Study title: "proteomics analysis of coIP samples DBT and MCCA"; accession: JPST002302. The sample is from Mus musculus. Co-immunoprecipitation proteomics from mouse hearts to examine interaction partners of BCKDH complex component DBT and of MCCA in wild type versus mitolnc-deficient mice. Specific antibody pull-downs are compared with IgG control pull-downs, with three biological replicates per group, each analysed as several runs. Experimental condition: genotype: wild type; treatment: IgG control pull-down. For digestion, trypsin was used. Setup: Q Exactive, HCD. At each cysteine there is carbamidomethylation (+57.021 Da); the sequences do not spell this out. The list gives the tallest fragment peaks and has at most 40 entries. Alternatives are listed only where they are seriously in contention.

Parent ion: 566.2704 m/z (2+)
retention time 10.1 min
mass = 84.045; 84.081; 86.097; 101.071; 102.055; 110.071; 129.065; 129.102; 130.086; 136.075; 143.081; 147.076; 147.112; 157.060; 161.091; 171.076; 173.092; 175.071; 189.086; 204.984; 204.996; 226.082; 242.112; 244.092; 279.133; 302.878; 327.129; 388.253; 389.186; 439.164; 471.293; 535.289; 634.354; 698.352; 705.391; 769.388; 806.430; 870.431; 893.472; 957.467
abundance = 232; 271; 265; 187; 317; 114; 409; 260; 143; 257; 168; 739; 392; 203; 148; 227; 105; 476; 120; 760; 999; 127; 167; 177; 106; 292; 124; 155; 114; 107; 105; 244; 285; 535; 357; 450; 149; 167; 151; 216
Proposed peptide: SSSTAYM[+15.9949]QLK (prob. 0.99)
Modifications: oxidation on M7
Formula: C47H78N12O18S
Calculated mass: 1130.5278 Da
Precursor error: -1.3 ppm
Share of listed intensity explained: 66%
Bonds covered: 7 of 9
Order taken from the database: Q8-L9
Fragment assignments: {"84.045": "Q-17 immonium", "84.081": "K-17 immonium", "86.097": "L/I immonium", "101.071": "Q immonium", "129.102": "y1-18", "130.086": "y1-17", "136.075": "Y immonium", "147.076": "a2", "147.112": "y1", "157.060": "b2-18", "161.091": "internal-ST-28", "171.076": "internal-ST-18", "173.092": "internal-TA", "175.071": "b2", "189.086": "internal-ST", "244.092": "b3-18", "388.253": "y3", "389.186": "internal-M[+15.9949]QL", "439.164": "internal-YM[+15.9949]Q", "471.293": "y4-64", "535.289": "y4", "634.354": "y5-64", "698.352": "y5", "705.391": "y6-64", "769.388": "y6", "870.431": "y7", "893.472": "y8-64", "957.467": "y8"}